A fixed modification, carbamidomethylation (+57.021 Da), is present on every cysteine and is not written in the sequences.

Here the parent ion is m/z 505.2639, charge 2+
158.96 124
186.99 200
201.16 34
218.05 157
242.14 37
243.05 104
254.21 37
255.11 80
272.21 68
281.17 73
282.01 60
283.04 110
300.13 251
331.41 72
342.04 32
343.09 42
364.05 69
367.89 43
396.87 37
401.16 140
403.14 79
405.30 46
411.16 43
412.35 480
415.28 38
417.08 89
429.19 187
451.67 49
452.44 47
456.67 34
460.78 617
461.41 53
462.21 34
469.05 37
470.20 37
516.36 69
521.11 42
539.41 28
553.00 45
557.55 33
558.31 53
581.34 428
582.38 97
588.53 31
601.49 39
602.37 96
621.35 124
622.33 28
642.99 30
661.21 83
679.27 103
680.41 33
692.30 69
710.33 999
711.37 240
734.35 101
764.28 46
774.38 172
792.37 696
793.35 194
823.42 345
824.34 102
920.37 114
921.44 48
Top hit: DAIESYLKA
ID confidence: 0.99
Runners-up: nothing close
Elemental formula: C45H72N10O16
Share of listed intensity explained: 74%
Backbone bonds with an ion: 6 of 8
Annotation: a2 at 158.96, b2 at 186.99, y2-NH3 at 201.16, y2 at 218.05, a3 at 272.21, b3 at 300.13, a4 at 401.16, b4-H2O at 411.16, y7^2 at 412.35, b4 at 429.19, b8^2 at 460.78, y5 at 581.34, y5 iso1 at 582.38, b6-H2O at 661.21, b6 at 679.27, b6 iso1 at 680.41, y6-H2O at 692.30, y6 at 710.33, y6 iso1 at 711.37, b7-H2O at 774.38, b7 at 792.37, b7 iso1 at 793.35, y7 at 823.42, y7 iso1 at 824.34, b8 at 920.37, b8 iso1 at 921.44

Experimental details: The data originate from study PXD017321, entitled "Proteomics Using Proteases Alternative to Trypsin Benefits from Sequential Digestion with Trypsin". The sample analysed here came from Schizosaccharomyces pombe OY26. Experimental condition: strain: oy26; material: whole cell lysate; extract: in-gel digest with AspN. Enzyme used for proteolysis: Asp-N. Instrument: LTQ Orbitrap Elite (fragmentation by CID). Fragment m/z values are accurate only to about 0.5.